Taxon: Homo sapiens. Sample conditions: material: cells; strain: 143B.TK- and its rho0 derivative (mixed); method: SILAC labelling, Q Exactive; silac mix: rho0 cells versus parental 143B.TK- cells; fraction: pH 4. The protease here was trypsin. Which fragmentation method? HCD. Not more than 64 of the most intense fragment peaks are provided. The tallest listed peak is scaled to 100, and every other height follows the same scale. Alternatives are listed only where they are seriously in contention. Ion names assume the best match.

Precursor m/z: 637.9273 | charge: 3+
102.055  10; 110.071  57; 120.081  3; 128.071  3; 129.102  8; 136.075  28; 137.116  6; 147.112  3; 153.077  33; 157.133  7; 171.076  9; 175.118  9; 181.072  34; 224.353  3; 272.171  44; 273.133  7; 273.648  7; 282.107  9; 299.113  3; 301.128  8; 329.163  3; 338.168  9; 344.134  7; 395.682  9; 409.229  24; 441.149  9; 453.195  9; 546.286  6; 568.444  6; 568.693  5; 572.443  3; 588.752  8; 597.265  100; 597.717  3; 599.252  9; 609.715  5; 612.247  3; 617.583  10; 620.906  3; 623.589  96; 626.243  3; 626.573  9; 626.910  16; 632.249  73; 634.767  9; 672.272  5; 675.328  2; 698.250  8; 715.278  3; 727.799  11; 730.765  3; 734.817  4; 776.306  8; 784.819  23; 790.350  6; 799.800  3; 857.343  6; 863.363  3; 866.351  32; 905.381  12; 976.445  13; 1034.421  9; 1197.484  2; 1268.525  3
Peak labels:
102.06 → immonium E
110.07 → immonium H
136.08 → immonium Y
153.08 → a1
175.12 → y1
181.07 → b1
272.17 → y2
273.65 → y4^2+
329.16 → y5-18^2+
338.17 → y5^2+
344.13 → b2
395.68 → y6^2+
409.23 → y3
441.15 → b3-17
453.20 → y7^2+
546.29 → y4
599.25 → y9^2+
632.25 → precursor-17^3+
634.77 → y10^2+
675.33 → y5
698.25 → b6-17
715.28 → b6
727.80 → y12^2+
776.31 → y13-17^2+
784.82 → y13^2+
790.35 → y6
857.34 → y14-18^2+
866.35 → y14^2+
905.38 → y7
1034.42 → y8
1197.48 → y9
1268.53 → y10
First choice: [+43.0058]-HYNGEAYEDDEHHPR
How sure: 99%
PTMs: carbamylation on the N-terminus; Precursor mass error: +1.7 ppm; Intensity explained: 58%; Bonds covered: 13 of 14